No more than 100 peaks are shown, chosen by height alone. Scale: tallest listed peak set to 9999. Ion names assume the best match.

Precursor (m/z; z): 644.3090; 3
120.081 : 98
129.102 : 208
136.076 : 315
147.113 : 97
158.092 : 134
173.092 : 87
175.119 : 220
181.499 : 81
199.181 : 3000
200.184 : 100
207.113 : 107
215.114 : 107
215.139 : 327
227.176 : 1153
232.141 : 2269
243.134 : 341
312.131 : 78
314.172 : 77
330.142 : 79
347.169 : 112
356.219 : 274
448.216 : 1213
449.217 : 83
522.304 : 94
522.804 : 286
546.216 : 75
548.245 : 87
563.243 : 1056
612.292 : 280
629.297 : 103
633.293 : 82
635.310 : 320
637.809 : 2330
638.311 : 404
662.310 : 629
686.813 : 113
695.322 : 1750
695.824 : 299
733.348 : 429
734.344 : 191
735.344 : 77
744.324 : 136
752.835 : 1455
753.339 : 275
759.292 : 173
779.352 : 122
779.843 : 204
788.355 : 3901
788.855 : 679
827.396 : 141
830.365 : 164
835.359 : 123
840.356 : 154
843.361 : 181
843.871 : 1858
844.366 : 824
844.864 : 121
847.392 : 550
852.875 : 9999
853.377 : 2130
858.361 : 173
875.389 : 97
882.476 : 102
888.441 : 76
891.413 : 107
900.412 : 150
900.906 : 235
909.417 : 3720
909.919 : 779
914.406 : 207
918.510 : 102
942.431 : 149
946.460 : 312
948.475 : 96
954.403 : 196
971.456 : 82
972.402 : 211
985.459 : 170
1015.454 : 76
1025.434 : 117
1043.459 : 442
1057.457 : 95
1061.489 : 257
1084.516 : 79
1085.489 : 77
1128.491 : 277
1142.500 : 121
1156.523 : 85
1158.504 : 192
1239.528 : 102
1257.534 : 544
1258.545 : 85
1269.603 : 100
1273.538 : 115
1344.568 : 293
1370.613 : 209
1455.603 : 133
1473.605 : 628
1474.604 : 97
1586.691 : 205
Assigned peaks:
* 175.119 = y1
* 232.141 = y2
* 347.169 = y3
* 448.216 = y4
* 563.243 = y5
* 662.310 = y6
* 733.348 = y7
* 847.392 = y8
* 946.460 = y9
* 1061.489 = y10
* 637.809 = y12²⁺
* 695.322 = y13²⁺
* 752.835 = y14²⁺
* 788.355 = y15²⁺
* 852.875 = y16²⁺
* 909.417 = y17²⁺
* 227.176 = b2
* 356.219 = b3
* 985.459 = b9
* 1269.603 = b12
* 635.310 = b12²⁺
* 158.092 = y1-NH3
* 215.114 = y2-NH3
* 330.142 = y3-NH3
* 546.216 = y5-NH3
* 830.365 = y8-NH3
* 629.297 = y12-NH3²⁺
* 686.813 = y13-NH3²⁺
* 744.324 = y14-NH3²⁺
* 779.352 = y15-H2O²⁺
* 779.843 = y15-NH3²⁺
* 843.871 = y16-H2O²⁺
* 900.412 = y17-H2O²⁺
* 900.906 = y17-NH3²⁺
* 199.181 = a2
* 215.139 = LE-CO internal
* 243.134 = LE internal
* 314.172 = LEA internal
* 200.184 = a2 M+1
* 449.217 = y4 M+1
* 638.311 = y12²⁺ M+1
* 695.824 = y13²⁺ M+1
* 753.339 = y14²⁺ M+1
* 788.855 = y15²⁺ M+1
* 844.366 = y16-H2O²⁺ M+1
* 844.864 = y16-H2O²⁺ M+2
* 853.377 = y16²⁺ M+1
* 909.919 = y17²⁺ M+1
First choice: ILEADDGRDVNAVDTDGR (high, 99%)
Theoretical neutral mass: 1929.9028 Da | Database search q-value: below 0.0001 | Species: Pisum sativum

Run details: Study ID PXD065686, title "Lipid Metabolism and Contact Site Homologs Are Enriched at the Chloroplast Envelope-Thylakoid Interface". The biological material was derived from Lathyrus oleraceus. The sample: material: chloroplast membrane fraction; extract: sucrose gradient membrane fraction, in-gel tryptic digest. Cleavage enzyme: trypsin. Tandem mass spectra were obtained on Orbitrap Eclipse.